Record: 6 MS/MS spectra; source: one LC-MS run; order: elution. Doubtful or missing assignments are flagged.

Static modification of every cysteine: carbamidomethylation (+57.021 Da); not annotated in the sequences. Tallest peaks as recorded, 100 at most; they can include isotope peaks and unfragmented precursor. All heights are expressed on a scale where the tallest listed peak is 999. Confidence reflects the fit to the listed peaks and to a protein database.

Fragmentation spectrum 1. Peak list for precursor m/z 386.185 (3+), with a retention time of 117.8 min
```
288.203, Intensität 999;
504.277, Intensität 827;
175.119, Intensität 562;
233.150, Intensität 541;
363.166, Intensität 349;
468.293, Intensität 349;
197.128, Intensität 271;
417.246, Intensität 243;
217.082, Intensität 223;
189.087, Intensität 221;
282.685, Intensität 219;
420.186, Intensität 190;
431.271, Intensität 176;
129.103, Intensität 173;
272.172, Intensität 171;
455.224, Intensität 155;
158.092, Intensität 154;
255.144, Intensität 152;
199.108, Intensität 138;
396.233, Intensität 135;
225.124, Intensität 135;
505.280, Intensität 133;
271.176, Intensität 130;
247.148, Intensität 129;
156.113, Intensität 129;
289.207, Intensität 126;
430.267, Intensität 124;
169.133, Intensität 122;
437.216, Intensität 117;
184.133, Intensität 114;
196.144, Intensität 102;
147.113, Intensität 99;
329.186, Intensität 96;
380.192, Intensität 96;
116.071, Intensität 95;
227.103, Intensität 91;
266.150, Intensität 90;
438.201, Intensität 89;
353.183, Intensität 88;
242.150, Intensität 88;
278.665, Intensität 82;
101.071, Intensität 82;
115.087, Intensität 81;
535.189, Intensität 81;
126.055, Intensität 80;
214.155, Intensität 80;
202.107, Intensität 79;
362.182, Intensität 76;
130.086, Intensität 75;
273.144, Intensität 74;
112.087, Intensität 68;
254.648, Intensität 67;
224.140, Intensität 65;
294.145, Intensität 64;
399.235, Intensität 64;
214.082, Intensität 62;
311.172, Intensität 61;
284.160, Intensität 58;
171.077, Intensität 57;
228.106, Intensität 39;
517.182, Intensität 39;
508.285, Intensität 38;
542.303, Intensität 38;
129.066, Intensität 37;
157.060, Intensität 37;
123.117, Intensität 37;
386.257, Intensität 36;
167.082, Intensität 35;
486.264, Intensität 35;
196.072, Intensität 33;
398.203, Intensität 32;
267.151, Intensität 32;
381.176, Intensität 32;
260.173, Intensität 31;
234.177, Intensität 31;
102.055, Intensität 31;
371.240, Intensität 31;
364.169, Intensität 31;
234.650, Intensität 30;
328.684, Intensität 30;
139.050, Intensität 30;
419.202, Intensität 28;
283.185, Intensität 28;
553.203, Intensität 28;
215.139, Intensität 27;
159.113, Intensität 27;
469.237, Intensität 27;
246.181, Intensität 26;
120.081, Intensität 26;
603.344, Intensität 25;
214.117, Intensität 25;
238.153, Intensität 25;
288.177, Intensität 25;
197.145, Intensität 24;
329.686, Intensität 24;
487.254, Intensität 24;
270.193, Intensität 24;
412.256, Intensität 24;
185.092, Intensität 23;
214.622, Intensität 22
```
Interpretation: QLSS(+79.97)GVSEIR at M+1 [tentative, 55%]; QLS(+79.97)SGVSEIR at M+1 [tentative, 45%]
These differ only in where the modification sits.
Taxon: Homo sapiens
Peaks accounted for (first sequence):
y(1)+: 175.119
y(2)+: 288.203
y(3)+: 417.246
y(4)+: 504.277
y(5)+: 603.344
b(2)+: 242.150
b(3)+: 329.186
b(5)+: 553.203
y(1)-NH3+: 158.092
y(2)-H2O+: 270.193
y(2)-NH3+: 271.176
y(3)-H2O+: 399.235
y(4)-H2O+: 486.264
y(4)-NH3+: 487.254
b(2)-H2O+: 224.140
b(2)-NH3+: 225.124
b(3)-H2O+: 311.172
b(4)-H3PO4+: 398.203
b(5)-H3PO4+: 455.224
b(5)-H2O+: 535.189
a(1)+: 101.071
a(2)+: 214.155
Imm-E: 102.055
Imm-R-NH3: 112.087
y(2)+ M+1: 289.207
y(4)+ M+1: 505.280

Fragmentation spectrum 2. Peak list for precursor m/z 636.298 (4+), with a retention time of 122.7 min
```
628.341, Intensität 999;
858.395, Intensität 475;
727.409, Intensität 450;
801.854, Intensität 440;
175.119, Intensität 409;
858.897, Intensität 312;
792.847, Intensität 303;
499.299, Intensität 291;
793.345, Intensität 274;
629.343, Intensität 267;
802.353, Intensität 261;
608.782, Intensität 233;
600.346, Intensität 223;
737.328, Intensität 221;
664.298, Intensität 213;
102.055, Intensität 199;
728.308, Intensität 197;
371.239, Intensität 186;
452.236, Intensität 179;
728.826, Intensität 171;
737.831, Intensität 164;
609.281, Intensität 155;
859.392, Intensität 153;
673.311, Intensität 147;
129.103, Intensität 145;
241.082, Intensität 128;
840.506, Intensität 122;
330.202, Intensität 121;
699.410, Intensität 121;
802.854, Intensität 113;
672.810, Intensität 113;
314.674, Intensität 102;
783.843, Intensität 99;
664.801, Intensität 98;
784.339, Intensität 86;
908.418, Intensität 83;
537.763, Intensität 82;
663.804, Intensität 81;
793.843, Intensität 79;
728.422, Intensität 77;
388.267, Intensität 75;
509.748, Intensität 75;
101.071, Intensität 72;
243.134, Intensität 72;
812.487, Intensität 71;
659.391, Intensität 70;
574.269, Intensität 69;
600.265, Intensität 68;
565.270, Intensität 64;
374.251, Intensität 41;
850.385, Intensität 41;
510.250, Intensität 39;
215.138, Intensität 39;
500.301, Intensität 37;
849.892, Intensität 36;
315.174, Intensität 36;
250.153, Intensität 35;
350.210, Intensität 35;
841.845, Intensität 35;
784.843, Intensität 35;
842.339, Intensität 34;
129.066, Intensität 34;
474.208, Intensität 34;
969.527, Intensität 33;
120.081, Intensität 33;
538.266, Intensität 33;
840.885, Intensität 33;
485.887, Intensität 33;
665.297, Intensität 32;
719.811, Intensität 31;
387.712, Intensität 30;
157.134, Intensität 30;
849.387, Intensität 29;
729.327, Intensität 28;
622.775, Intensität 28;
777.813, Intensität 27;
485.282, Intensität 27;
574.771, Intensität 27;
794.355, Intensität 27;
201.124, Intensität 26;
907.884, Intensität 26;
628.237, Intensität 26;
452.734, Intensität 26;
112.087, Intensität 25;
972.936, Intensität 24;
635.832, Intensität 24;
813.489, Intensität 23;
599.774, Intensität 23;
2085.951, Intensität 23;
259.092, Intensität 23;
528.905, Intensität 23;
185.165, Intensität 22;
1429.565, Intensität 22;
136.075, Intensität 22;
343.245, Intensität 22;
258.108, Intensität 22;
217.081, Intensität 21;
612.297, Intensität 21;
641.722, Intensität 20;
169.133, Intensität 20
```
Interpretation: not identified

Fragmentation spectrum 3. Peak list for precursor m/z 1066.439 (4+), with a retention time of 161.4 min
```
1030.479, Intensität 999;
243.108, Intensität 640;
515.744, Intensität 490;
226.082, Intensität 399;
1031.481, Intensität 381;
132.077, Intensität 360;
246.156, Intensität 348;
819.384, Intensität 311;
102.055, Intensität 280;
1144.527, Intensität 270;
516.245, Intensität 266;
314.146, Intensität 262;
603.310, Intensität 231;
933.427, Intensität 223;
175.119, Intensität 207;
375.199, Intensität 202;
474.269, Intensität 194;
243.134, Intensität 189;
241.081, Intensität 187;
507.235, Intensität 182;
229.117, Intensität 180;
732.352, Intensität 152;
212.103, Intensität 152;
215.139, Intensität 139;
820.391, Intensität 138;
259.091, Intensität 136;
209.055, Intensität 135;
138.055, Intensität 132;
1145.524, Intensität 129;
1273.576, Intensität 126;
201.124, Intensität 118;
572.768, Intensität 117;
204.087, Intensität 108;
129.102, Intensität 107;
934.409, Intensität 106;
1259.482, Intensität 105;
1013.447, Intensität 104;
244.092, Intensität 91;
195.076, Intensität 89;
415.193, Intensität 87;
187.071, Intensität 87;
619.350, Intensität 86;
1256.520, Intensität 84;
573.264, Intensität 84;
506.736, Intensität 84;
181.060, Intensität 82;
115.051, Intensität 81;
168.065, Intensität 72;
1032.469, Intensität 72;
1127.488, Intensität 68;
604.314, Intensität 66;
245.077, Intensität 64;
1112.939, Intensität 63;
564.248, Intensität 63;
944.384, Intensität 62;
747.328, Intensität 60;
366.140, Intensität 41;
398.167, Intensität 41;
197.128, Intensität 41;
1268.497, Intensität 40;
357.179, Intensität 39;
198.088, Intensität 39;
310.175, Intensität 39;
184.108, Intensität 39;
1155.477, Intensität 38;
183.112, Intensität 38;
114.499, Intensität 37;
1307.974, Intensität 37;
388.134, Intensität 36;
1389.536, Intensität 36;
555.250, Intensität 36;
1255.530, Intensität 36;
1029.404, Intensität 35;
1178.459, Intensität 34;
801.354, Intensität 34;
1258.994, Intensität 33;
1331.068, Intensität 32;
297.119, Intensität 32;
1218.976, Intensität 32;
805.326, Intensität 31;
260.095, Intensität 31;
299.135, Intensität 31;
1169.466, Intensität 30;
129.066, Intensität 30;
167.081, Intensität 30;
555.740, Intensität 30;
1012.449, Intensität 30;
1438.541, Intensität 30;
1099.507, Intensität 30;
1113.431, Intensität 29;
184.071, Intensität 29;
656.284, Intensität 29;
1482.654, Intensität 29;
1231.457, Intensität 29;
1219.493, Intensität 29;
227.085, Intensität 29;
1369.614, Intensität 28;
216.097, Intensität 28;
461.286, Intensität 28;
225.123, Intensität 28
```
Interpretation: NQATSATS(+79.97)EKDNDDDQS(+79.97)DKGTYTIELENPNSEEVEAR at M+2 [speculative, 10%]; NQATSATS(+79.97)EKDNDDDQSDKGTYT(+79.97)IELENPNSEEVEAR at M+2 [speculative, 10%]; NQATSATSEKDNDDDQS(+79.97)DKGTYT(+79.97)IELENPNSEEVEAR at M+2 [speculative, 5%]; NQATSATS(+79.97)EKDNDDDQSDKGT(+79.97)YTIELENPNSEEVEAR at M+2 [speculative, 5%]
These differ only in where the modification sits.
Peaks accounted for (first sequence):
y(1)+: 175.119
y(2)+: 246.156
y(3)+: 375.199
y(4)+: 474.269
y(5)+: 603.310
y(6)+: 732.352
y(7)+: 819.384
y(8)+: 933.427
y(9)+: 1030.479
y(9)++: 515.744
y(10)+: 1144.527
y(10)++: 572.768
y(11)+: 1273.576
b(2)+: 243.108
b(3)+: 314.146
b(4)+: 415.193
y(9)-NH3+: 1013.447
y(9)-H2O++: 506.736
y(9)-NH3++: 507.235
y(10)-NH3+: 1127.488
y(10)-NH3++: 564.248
y(12)-NH3+: 1369.614
b(2)-NH3+: 226.082
b(3)-NH3+: 297.119
b(4)-NH3+: 398.167
b(6)-H2O+: 555.250
b(23)-H2O++: 1307.974
internal-NP-CO: 184.108
internal-TI-H2O: 197.128
internal-EV-CO: 201.124
internal-NP: 212.103
internal-TI: 215.139
internal-DQ-CO: 216.097
internal-IE-H2O: 225.123
internal-EV: 229.117
internal-EE-H2O: 241.081
internal-IE: 243.134
internal-DQ: 244.092
internal-EE: 259.091
internal-PNS: 299.135
internal-LEN: 357.179
internal-PNSEEV: 656.284
Imm-E: 102.055
b(2)-NH3+ M+1: 227.085
internal-EE M+1: 260.095
y(9)++ M+1: 516.245
y(10)++ M+1: 573.264
y(5)+ M+1: 604.314
y(7)+ M+1: 820.391
y(9)+ M+1: 1031.481
y(10)+ M+1: 1145.524

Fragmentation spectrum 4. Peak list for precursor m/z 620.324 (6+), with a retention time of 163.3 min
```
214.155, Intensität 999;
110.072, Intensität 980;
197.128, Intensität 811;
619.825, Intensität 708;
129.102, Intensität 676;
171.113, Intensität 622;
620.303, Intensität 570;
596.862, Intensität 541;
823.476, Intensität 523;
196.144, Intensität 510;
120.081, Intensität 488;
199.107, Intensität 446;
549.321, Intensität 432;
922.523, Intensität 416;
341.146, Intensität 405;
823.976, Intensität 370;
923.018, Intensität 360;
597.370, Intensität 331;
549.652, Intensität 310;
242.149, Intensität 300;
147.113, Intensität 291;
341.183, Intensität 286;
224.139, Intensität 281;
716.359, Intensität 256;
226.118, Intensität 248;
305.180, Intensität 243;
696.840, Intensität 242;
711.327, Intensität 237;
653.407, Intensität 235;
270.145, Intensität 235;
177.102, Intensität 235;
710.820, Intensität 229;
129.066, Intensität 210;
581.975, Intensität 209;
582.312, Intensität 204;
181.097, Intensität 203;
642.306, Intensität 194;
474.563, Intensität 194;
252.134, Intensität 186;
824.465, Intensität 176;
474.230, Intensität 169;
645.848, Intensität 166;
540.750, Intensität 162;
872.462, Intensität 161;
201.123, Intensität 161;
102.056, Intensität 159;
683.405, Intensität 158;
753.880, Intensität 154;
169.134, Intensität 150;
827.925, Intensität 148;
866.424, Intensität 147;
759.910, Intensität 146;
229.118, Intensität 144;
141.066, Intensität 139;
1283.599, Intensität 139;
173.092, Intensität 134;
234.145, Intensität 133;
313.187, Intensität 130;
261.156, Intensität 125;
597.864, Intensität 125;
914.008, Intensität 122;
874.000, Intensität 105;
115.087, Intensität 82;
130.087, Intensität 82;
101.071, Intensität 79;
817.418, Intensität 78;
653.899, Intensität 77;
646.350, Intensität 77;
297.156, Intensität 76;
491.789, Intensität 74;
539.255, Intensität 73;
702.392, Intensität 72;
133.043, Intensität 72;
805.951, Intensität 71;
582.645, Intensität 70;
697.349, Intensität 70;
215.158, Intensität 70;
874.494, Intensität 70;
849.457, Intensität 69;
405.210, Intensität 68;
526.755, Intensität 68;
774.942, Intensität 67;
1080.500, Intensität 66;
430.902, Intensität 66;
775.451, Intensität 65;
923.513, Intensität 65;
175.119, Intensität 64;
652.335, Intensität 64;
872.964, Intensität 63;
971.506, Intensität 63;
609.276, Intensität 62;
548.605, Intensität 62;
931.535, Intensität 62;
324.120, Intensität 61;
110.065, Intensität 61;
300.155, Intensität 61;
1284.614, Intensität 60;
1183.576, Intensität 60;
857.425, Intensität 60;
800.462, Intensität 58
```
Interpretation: QLPTAAPDKTEVTGDHIPTPQDLPQRKPS(+79.97)LVASK at M+1 [good, 90%]
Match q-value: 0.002 | Taxon: Homo sapiens
Peaks accounted for:
y(1)+: 147.113
y(2)+: 234.145
y(3)+: 305.180
y(11)++: 645.848
y(11)+++: 430.902
y(12)++: 702.392
y(13)++: 759.910
y(15)++: 872.462
y(15)+++: 581.975
y(17)++: 971.506
b(2)+: 242.149
y(1)-H2O+: 129.102
y(1)-NH3+: 130.087
y(7)-H3PO4+: 683.405
y(11)-H3PO4++: 596.862
y(12)-H3PO4++: 653.407
y(14)-H3PO4++: 774.942
y(15)-H3PO4++: 823.476
y(16)-H3PO4++: 874.000
y(17)-H3PO4++: 922.523
b(2)-H2O+: 224.139
b(14)-NH3++: 696.840
b(15)-H2O++: 753.880
a(1)+: 101.071
a(2)+: 214.155
internal-PTA-H2O: 252.134
internal-PTA: 270.145
internal-PQD: 341.146
internal-PDK: 341.183
Imm-E: 102.056
Imm-H: 110.072
a(2)+ M+1: 215.158
y(15)+++ M+1: 582.312
y(15)+++ M+2: 582.645
y(11)++ M+1: 646.350
y(14)-H3PO4++ M+1: 775.451
y(15)-H3PO4++ M+1: 823.976
y(15)++ M+1: 872.964
y(17)-H3PO4++ M+1: 923.018
y(17)-H3PO4++ M+2: 923.513

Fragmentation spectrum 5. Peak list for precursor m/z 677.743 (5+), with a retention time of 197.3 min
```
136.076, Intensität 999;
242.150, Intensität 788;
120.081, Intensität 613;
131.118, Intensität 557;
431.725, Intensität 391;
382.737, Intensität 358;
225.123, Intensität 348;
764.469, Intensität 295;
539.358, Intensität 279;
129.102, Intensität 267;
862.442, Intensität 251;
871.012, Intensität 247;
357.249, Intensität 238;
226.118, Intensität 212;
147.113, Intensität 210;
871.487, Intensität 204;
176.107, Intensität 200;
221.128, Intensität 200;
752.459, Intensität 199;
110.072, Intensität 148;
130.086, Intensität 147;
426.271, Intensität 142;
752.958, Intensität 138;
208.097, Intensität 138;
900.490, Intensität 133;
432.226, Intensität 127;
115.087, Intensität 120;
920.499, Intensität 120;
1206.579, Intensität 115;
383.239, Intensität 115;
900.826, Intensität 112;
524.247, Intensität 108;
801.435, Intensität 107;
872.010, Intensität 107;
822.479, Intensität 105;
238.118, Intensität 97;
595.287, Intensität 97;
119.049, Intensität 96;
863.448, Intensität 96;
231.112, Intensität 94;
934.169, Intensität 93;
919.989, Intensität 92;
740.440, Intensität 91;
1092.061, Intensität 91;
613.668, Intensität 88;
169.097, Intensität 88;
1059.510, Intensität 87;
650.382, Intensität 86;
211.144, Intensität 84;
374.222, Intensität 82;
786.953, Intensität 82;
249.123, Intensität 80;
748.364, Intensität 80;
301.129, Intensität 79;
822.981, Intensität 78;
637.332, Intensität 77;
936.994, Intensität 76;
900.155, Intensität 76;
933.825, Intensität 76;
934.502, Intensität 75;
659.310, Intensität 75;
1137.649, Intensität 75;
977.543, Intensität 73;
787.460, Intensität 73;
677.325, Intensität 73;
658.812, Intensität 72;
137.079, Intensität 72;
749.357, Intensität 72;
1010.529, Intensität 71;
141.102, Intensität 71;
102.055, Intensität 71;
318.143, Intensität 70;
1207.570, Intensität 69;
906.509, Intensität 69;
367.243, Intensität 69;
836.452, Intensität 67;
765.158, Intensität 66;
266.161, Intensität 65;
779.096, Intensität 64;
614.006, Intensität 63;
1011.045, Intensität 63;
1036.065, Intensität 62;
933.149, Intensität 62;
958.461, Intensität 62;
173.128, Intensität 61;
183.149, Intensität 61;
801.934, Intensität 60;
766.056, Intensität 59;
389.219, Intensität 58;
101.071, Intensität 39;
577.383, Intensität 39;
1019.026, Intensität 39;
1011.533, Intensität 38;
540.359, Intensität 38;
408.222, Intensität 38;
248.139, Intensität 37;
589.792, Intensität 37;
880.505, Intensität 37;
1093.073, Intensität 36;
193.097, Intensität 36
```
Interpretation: IQFTSLYHKEEAPAS(+79.97)PLRPLYPQIS(+79.97)PLK at M+1 [fair, 80%]; IQFTS(+79.97)LYHKEEAPASPLRPLYPQIS(+79.97)PLK at M+1 [speculative, 5%]
These differ only in where the modification sits.
Taxon: Homo sapiens
Peaks accounted for (first sequence):
y(1)+: 147.113
y(3)+: 357.249
y(4)+: 524.247
y(5)+: 637.332
y(7)+: 862.442
y(7)++: 431.725
y(13)++: 801.435
b(2)+: 242.150
b(3)+: 389.219
y(1)-H2O+: 129.102
y(1)-NH3+: 130.086
y(4)-H3PO4+: 426.271
y(5)-H3PO4+: 539.358
y(6)-NH3+: 748.364
y(7)-H3PO4+: 764.469
y(7)-H3PO4++: 382.737
y(13)-H3PO4++: 752.459
b(2)-NH3+: 225.123
internal-AP-CO: 141.102
internal-AP: 169.097
internal-PL-CO: 183.149
internal-PL: 211.144
internal-FT-CO: 221.128
internal-PQ: 226.118
internal-FT-H2O: 231.112
internal-FT: 249.123
internal-HK: 266.161
internal-YH: 301.129
internal-PLR: 367.243
internal-PLRPL: 577.383
internal-PLRPLY: 740.440
Imm-Q: 101.071
Imm-E: 102.055
Imm-H: 110.072
Imm-F: 120.081
Imm-Y: 136.076
Imm-Y M+1: 137.079
y(7)-H3PO4++ M+1: 383.239
y(7)++ M+1: 432.226
y(5)-H3PO4+ M+1: 540.359
y(13)-H3PO4++ M+1: 752.958
y(13)++ M+1: 801.934
y(7)+ M+1: 863.448

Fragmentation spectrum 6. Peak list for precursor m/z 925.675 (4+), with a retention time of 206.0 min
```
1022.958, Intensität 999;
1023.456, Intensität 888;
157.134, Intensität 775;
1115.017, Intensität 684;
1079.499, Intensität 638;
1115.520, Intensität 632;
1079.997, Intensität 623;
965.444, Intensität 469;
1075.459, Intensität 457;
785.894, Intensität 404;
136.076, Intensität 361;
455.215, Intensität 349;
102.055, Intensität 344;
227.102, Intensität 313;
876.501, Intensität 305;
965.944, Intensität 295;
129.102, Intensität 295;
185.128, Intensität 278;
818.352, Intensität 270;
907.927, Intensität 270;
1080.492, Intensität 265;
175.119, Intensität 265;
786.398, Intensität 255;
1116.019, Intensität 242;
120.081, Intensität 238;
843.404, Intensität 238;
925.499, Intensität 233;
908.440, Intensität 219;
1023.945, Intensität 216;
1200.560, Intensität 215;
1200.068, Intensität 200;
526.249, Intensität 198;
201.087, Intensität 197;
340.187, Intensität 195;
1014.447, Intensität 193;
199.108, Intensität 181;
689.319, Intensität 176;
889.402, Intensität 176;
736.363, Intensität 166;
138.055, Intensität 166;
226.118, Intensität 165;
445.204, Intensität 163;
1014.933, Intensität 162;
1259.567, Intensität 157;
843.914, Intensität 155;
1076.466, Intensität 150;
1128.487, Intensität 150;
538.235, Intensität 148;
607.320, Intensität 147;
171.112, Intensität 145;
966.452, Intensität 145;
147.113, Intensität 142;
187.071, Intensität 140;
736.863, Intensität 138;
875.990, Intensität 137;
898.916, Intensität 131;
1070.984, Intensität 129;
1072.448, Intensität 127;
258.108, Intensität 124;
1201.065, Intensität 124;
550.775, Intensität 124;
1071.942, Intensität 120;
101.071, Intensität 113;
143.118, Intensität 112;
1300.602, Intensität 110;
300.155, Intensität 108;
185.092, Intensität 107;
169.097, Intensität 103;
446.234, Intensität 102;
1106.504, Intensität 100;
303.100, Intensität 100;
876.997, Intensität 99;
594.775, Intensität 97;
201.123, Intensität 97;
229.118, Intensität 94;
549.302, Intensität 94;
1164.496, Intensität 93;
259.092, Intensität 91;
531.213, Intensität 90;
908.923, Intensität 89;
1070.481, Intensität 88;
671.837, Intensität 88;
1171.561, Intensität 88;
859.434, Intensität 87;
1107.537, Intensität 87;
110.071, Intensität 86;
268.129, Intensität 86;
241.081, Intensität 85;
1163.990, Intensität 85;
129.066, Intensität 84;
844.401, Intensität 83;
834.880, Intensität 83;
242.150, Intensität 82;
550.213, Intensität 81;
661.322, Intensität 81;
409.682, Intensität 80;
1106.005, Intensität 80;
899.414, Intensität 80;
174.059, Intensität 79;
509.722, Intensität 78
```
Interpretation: AIPELDAYEAEGLALDDEDVEELTAS(+79.97)QREAAER at M+1 [good, 85%]; AIPELDAYEAEGLALDDEDVEELT(+79.97)ASQREAAER at M+1 [speculative, 10%]
These differ only in where the modification sits.
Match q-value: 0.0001 | Taxon: Homo sapiens
Peaks accounted for (first sequence):
y(1)+: 175.119
y(4)+: 446.234
y(7)+: 859.434
y(14)++: 834.880
y(18)++: 1071.942
y(19)++: 1128.487
y(20)++: 1163.990
b(2)+: 185.128
b(12)+: 1259.567
y(10)-H3PO4++: 550.775
y(11)-H3PO4++: 607.320
y(12)-H3PO4++: 671.837
y(13)-H3PO4++: 736.363
y(14)-H3PO4++: 785.894
y(15)-H3PO4++: 843.404
y(16)-H3PO4++: 907.927
y(17)-H3PO4++: 965.444
y(18)-H3PO4++: 1022.958
y(19)-H3PO4++: 1079.499
y(20)-H3PO4++: 1115.017
y(21)-H3PO4++: 1171.561
y(22)-H3PO4++: 1200.068
a(2)+: 157.134
internal-GL-CO: 143.118
internal-GL: 171.112
internal-DA: 187.071
internal-PE-CO: 199.108
internal-EA: 201.087
internal-LD-CO: 201.123
internal-PE: 227.102
internal-LD: 229.118
internal-EE-H2O: 241.081
internal-GLA: 242.150
internal-AEG: 258.108
internal-EE: 259.092
internal-LDA: 300.155
internal-IPE: 340.187
internal-PELD: 455.215
internal-PELDA: 526.249
Imm-Q: 101.071
Imm-E: 102.055
Imm-Y: 136.076
y(13)-H3PO4++ M+1: 736.863
y(14)-H3PO4++ M+1: 786.398
y(17)-H3PO4++ M+1: 965.944
y(17)-H3PO4++ M+2: 966.452
y(18)-H3PO4++ M+1: 1023.456
y(18)++ M+1: 1072.448
y(19)-H3PO4++ M+1: 1079.997
y(19)-H3PO4++ M+2: 1080.492
y(20)-H3PO4++ M+1: 1115.520
y(20)-H3PO4++ M+2: 1116.019
y(20)++ M+1: 1164.496
y(22)-H3PO4++ M+1: 1200.560
y(22)-H3PO4++ M+2: 1201.065

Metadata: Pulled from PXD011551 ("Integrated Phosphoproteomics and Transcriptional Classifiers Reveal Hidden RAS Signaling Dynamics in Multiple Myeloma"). Organism: Homo sapiens. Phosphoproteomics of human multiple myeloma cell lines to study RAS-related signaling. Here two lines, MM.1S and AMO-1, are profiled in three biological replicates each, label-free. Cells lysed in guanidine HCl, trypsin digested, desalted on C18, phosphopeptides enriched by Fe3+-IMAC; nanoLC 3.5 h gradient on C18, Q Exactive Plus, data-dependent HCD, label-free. The sample: health: multiple myeloma; strain: AMO-1; extract: phosphopeptide enrichment (Fe3+-IMAC). The sample was digested using trypsin. Peptides were fragmented with HCD and the spectra were recorded on Q Exactive Plus.